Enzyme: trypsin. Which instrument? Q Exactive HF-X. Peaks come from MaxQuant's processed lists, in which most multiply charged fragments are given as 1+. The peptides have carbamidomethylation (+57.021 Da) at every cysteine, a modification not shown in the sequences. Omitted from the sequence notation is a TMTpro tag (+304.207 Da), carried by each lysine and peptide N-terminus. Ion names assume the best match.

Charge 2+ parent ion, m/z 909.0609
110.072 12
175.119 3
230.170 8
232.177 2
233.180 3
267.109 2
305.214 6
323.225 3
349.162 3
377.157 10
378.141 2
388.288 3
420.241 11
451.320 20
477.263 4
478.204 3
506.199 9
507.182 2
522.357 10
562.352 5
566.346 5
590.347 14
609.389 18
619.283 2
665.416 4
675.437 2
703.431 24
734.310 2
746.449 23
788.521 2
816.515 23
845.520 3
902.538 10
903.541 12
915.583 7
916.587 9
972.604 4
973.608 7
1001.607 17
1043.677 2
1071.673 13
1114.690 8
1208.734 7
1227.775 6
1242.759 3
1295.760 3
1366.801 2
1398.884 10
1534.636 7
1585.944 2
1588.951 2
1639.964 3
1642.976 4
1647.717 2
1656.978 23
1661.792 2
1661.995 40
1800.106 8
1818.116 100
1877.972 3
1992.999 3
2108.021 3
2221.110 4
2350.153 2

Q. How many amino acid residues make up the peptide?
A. 12 residues long.

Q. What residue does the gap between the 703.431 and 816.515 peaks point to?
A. Here the gap is 113.084, a match for leucine or isoleucine (L/I) with its residue mass of 113.084.

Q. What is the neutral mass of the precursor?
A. M = (m/z − 1.00728) × 2 = 1816.107 Da.

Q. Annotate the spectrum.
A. 451.320 y1 | 522.357 y2 | 609.389 y3 | 746.449 y4 | 845.520 y5 | 902.538 y6 | 1001.607 y7 | 1114.690 y8 | 1227.775 y9 | 420.241 b1 | 477.263 b2 | 590.347 b3 | 703.431 b4 | 816.515 b5 | 915.583 b6 | 972.604 b7 | 1071.673 b8 | 1208.734 b9 | 1295.760 b10 | 1366.801 b11 | 562.352 a3 | 675.437 a4 | 788.521 a5 | 1043.677 a8 | 110.072 Imm-H | 305.214 cleaved tag

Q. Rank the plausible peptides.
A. DGLLIVGVHSAK
P(correct): 99%
Other contenders: none found

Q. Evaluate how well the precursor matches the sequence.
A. The mass error is +0.3 ppm, as the calculated m/z is 909.0607.

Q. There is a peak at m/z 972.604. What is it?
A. At m/z 972.604 the ion is b7, which denotes the first 7 residues (DGLLIVG), charge 1+.